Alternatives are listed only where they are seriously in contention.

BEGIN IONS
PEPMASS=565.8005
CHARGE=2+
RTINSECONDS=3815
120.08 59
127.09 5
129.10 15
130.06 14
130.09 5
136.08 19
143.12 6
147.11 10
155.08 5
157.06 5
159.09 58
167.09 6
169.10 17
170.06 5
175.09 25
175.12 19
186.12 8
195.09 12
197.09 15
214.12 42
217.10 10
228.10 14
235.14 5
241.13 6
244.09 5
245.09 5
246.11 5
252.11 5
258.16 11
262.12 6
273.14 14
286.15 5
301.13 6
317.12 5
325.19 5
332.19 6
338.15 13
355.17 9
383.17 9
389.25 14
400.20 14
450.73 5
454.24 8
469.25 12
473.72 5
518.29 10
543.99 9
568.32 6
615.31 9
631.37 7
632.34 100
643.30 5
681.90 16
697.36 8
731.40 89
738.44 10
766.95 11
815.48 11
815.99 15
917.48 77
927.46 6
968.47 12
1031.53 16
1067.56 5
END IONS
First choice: VNWVNETLR
Confidence in the match: 99%
Competing matches: -
Mods: none
Precursor mass error: -1.4 ppm
Share of listed intensity explained: 52%
Bonds covered: 7 of 8
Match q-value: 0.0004
Source protein: Plastin-2 (LCP1, P13796)
Protein positions: 522-530
Protein's organism: Homo sapiens
Peptide ends: one end was not made by the enzyme
Order not shown by the fragments: T7-L8
Assigned peaks:
  632.34 y5
  731.40 y6
  917.48 y7
  159.09 imm(W)
  214.12 b2
  175.12 y1
  1031.53 y8
  197.09 b2-NH3
  273.14 NW-CO internal
  389.25 y3
  400.20 b3
  518.29 y4
  615.31 y5-NH3
  383.17 b3-NH3
  186.12 a2
  301.13 NW internal
  244.09 NE internal
  450.73 y7-NH3^2+

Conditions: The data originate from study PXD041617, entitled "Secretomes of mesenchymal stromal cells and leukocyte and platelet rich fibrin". Sample from Homo sapiens. Experimental condition: material: L-PRF conditioned medium; extract: conditioned medium, 3 kDa ultrafiltration. Digestion protease: trypsin. The peptide ions were fragmented by HCD; the mass spectrometer was LTQ Orbitrap Elite.